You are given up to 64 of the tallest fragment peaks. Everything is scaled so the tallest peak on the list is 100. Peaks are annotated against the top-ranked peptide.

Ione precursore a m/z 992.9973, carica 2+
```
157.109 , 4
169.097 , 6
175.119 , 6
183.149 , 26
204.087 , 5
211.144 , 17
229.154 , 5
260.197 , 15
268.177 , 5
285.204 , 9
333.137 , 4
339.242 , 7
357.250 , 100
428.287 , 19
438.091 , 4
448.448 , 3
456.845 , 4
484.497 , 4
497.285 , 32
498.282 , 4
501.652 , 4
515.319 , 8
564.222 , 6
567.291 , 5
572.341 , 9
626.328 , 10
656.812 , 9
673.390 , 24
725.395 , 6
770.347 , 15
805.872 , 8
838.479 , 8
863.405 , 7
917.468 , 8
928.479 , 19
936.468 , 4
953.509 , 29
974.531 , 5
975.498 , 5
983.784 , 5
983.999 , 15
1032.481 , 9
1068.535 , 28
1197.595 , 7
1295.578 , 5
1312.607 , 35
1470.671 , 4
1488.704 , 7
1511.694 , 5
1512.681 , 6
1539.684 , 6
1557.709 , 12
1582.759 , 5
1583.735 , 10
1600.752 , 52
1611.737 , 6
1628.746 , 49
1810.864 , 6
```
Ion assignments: 260.197 [y2 +LK], 357.250 [y3 +P], 428.287 [y4 +A], 515.319 [y5 +S], 572.341 [y6 +G], 673.390 [y7 +T], 917.468 [y9 +ED], 1032.481 [y10 +D], 1488.704 [y14], 285.204 [b2 +RK], 497.285 [b4 +PD], 626.328 [b5 +E], 725.395 [b6 +V], 838.479 [b7 +L], 953.509 [b8 +D], 1068.535 [b9 +D], 1312.607 [b11 +ED], 656.812 [b11(2+)], 1470.671 [b13 +TG], 1557.709 [b14 +S], 1628.746 [b15 +A], 863.405 [b16(2+) +P], 339.242 [y3-18], 1810.864 [y17-18], 268.177 [b2-17], 1295.578 [b11-17], 1539.684 [b14-18], 770.347 [b14-18(2+)], 1611.737 [b15-17], 805.872 [b15-18(2+)], 1600.752 [a15], 983.999 [parent-18(2+)], 169.097 [int AP], 183.149 [int PL-28], 211.144 [int PL]
Leading candidate: RKPDEVLDDEDTGSAPLK
ID confidence: 0.99
Alternatives: nothing close
Formula: C83H137N23O33
Calculated mass: 1983.9749 Da
Error: +2.6 ppm
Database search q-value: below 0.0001
Precursor neutral mass: 1983.980 Da
Residues the ladder does not order: R1-K2, P3-D4, E10-D11, L17-K18

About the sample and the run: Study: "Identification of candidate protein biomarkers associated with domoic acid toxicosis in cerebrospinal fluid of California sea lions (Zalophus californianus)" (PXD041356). Taxon: Zalophus californianus. Experimental condition: material: cerebrospinal fluid; setting: stranded animals in rehabilitation, collected post-mortem. The protease here was trypsin. MS/MS acquired on Orbitrap Fusion Lumos.